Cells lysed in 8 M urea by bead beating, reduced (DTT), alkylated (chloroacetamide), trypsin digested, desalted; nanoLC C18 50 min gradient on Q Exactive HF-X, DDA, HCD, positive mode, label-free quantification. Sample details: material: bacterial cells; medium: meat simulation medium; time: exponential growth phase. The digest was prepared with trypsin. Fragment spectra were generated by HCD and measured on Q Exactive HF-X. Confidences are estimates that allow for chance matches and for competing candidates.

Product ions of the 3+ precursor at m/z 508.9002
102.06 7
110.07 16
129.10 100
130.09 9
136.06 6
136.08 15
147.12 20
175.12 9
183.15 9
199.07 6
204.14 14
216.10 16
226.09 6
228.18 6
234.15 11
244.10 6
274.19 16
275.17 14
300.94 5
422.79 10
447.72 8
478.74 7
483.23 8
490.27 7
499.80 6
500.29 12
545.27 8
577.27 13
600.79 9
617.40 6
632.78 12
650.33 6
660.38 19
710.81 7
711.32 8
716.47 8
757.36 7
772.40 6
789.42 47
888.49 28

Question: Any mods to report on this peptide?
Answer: Yes. On the peptide: oxidation on M10.

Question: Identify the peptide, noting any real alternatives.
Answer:
* NEQGMAHAAM(ox)AYSK	0.99

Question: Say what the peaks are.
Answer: 102.06 immonium E, 110.07 immonium H, 129.10 y(1)-18, 130.09 y(1)-17, 136.08 immonium Y, 147.12 y(1), 216.10 a(2), 226.09 b(2)-18, 234.15 y(2), 244.10 b(2), 447.72 y(8)^2+, 483.23 y(9)^2+, 545.27 y(11)-64^2+, 577.27 y(11)^2+, 632.78 y(12)-17^2+, 757.36 y(7)

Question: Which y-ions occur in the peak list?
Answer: y1, y2, y7, y8, y9 and y11.